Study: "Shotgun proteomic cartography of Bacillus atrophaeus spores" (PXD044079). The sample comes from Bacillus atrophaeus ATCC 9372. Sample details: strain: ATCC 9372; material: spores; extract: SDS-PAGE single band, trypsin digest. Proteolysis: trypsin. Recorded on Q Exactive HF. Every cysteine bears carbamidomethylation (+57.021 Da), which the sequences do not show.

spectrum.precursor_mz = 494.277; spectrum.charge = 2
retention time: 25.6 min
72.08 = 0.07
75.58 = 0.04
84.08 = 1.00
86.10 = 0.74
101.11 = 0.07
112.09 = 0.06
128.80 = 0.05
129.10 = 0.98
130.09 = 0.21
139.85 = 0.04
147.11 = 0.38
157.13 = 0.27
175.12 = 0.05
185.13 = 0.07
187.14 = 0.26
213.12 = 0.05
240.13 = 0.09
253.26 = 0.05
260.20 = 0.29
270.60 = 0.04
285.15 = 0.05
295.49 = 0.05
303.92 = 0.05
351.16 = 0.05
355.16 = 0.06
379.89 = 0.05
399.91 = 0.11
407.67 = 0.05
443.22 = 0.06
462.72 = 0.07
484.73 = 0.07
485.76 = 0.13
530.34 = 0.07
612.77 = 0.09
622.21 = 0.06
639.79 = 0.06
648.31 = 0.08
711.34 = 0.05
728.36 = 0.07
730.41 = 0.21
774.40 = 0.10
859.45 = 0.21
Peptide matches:
#1 KENGLGELK (99%)
Modifications: none
Chemical formula: C42H74N12O15
Monoisotopic mass: 986.5397 Da
Share of listed intensity explained: 68%
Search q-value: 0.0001
Organism: Bacillus atrophaeus
Observed mass: 986.539 Da
Order not shown by the fragments: N3-E7
Annotated peaks:
72.08 = 0.07 unknown
75.58 = 0.04 unknown
84.08 = 1.00 imm K-NH3
86.10 = 0.74 imm L/I
101.11 = 0.07 a1+
112.09 = 0.06 unknown
128.80 = 0.05 unknown
129.10 = 0.98 y1-H2O+
130.09 = 0.21 y1-NH3+
139.85 = 0.04 unknown
147.11 = 0.38 y1+
157.13 = 0.27 unknown
175.12 = 0.05 unknown
185.13 = 0.07 unknown
187.14 = 0.26 unknown
213.12 = 0.05 unknown
240.13 = 0.09 b2-H2O+
253.26 = 0.05 unknown
260.20 = 0.29 y2+
270.60 = 0.04 unknown
285.15 = 0.05 unknown
295.49 = 0.05 unknown
303.92 = 0.05 unknown
351.16 = 0.05 unknown
355.16 = 0.06 b3-NH3+
379.89 = 0.05 unknown
399.91 = 0.11 unknown
407.67 = 0.05 unknown
443.22 = 0.06 unknown
462.72 = 0.07 unknown
484.73 = 0.07 unknown
485.76 = 0.13 precursor-NH3++
530.34 = 0.07 unknown
612.77 = 0.09 unknown
622.21 = 0.06 unknown
639.79 = 0.06 unknown
648.31 = 0.08 unknown
711.34 = 0.05 b7-NH3+
728.36 = 0.07 b7+
730.41 = 0.21 y7+
774.40 = 0.10 unknown
859.45 = 0.21 y8+